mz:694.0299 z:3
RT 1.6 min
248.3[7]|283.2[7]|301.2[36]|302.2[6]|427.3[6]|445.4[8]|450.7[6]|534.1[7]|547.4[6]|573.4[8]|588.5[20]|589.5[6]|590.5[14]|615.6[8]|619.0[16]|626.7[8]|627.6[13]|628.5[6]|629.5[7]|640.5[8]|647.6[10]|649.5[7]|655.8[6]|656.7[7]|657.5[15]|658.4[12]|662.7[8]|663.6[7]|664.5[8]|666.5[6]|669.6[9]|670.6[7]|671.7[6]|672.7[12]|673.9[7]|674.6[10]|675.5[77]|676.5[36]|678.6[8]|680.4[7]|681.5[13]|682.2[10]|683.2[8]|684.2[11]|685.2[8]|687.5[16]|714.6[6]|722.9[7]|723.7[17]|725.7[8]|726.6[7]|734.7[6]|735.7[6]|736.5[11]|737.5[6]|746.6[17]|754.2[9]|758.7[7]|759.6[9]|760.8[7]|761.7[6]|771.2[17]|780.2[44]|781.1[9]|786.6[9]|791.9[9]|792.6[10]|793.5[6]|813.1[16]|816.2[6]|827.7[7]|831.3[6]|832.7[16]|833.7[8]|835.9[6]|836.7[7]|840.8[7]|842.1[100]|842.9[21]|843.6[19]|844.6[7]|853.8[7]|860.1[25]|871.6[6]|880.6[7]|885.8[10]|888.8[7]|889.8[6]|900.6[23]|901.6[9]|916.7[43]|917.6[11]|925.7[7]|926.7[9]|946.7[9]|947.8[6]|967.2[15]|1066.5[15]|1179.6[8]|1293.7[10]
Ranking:
  GPMSSLYGSDALGGVVNIITK with an M+1 precursor, 90%
Calculated mass: 2078.0718 Da
Explained intensity: 27%
Bond coverage: 11 of 20
Stretches of unproven order: G1-L6, G8-A11, N17-I18
Peaks accounted for: 916.7 (b(19)^2), 860.1 (b(18)^2), 900.6 (y(9)), 588.5 (y(5)), 843.6 (y(8)), 746.6 (b(16)^2), 687.5 (y(6)), 619.0 (b(13)^2), 1066.5 (b(11)), 967.2 (b(20)^2), 590.5 (b(12)^2), 672.7 (y(14)^2), 736.5 (b(7)), 647.6 (b(14)^2), 1293.7 (b(14)), 786.6 (y(7)), 754.2 (y(15)^2), 901.6 (y(9) M+1), 573.4 (b(6)), 1179.6 (b(12)), 844.6 (y(8) M+1), 248.3 (y(2)), 589.5 (y(5) M+1)

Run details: Enzyme used for proteolysis: trypsin. MS instrument: LTQ Orbitrap Velos. Fragment masses are of low resolution, good to about 0.5 m/z.